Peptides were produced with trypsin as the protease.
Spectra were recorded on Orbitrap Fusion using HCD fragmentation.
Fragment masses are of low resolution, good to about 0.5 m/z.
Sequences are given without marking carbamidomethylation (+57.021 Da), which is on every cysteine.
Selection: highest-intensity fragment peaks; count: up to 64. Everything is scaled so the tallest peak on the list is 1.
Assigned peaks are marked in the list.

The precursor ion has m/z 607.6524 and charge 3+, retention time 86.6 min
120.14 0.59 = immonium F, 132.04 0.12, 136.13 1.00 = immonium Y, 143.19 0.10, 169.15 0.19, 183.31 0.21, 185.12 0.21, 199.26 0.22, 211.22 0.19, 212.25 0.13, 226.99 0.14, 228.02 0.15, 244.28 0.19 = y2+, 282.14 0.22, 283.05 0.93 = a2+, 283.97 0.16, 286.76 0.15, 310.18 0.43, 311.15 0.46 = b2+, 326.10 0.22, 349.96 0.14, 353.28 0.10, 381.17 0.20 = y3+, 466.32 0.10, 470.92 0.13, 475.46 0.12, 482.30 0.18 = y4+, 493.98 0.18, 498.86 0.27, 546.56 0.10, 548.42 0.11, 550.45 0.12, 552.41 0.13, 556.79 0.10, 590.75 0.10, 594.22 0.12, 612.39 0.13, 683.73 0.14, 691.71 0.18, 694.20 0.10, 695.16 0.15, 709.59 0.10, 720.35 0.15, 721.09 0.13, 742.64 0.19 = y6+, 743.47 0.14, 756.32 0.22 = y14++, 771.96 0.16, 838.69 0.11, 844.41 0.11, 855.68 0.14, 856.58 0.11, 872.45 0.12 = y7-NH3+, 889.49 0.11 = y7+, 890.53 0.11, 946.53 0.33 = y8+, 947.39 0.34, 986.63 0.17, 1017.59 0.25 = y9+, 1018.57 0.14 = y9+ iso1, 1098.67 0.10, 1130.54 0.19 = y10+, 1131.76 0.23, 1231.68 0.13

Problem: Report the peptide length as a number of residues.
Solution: A total of 16 residues.

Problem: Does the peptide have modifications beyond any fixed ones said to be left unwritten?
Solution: No, none to report.

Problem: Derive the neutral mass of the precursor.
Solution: The expression (m/z − 1.00728) × 3 evaluates to 1819.935 Da.

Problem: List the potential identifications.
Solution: YFAPLVIAGFMETHPK (almost certain)

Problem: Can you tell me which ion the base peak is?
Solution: m/z 136.13 = immonium Y; the immonium ion of tyrosine.

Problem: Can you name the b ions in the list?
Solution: b2.